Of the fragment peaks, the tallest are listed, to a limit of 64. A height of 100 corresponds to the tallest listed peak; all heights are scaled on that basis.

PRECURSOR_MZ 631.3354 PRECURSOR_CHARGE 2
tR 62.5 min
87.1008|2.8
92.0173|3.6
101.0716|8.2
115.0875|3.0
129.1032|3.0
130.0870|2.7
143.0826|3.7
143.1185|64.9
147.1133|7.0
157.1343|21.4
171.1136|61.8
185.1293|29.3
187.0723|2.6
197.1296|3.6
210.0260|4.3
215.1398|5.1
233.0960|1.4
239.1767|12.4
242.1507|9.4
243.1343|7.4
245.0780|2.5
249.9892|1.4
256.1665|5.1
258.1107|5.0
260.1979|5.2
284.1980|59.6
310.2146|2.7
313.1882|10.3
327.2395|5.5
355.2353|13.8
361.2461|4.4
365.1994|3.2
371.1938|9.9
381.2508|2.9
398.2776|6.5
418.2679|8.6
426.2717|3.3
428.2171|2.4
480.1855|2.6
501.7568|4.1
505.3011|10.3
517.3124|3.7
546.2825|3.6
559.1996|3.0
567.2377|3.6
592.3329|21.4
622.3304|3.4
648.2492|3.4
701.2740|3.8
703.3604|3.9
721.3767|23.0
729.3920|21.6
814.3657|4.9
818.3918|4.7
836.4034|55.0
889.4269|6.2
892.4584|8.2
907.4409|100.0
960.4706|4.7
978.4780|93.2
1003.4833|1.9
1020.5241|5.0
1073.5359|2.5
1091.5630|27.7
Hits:
1. GILAADESSGTIK, 75%
2. GLLAADESSGTIK, 20%
I/L variants: identical fragment masses.
Identified fragments for the first candidate:
mz,ion
147.11,y1
260.20,y2
361.25,y3
418.27,y4
505.30,y5
592.33,y6
721.38,y7
836.40,y8
907.44,y9
978.48,y10
1091.56,y11
546.28,y11^2
171.11,b2
284.20,b3
355.24,b4
426.27,b5
129.10,y1-H2O
130.09,y1-NH3
703.36,y7-H2O
818.39,y8-H2O
889.43,y9-H2O
960.47,y10-H2O
143.12,a2
327.24,a4
398.28,a5
622.33,prec-H2O^2
115.09,int. AA-CO
143.08,int. AA
157.13,int. LA-CO
185.13,int. LA
187.07,int. AD
197.13,int. TI-H2O
215.14,int. TI
245.08,int. DE
256.17,int. LAA
258.11,int. AAD
371.19,int. LAAD

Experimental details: Peptides were produced with trypsin as the protease. Run on Q Exactive.